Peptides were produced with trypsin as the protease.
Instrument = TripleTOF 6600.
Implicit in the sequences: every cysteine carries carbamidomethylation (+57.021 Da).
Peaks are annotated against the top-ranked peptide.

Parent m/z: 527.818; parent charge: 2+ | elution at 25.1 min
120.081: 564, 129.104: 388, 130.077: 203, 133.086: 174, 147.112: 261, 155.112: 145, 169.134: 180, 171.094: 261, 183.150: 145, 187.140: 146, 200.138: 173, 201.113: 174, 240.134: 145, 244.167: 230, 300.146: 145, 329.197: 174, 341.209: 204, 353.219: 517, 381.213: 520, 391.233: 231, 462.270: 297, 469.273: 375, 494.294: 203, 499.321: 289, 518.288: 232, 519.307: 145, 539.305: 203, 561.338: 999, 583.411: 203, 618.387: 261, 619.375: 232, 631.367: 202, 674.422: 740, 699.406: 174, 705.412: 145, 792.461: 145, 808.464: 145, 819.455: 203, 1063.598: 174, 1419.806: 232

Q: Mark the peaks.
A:
- y1 +K, 147.112
- y2 +P, 244.167
- y3 +F, 391.233
- y4 +A, 462.270
- y5 +V, 561.338
- y6 +L, 674.422
- b4, 381.213
- b5 +L, 494.294
- y1-H2O, 129.104
- y6-NH3^2+, 329.197
- a3, 240.134
- a4, 353.219
- precursor-NH3^2+, 519.307
- imm. F, 120.081

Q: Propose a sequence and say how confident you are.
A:
1. [Gln->pyro-Glu]-QGVILVAFPK | 0.99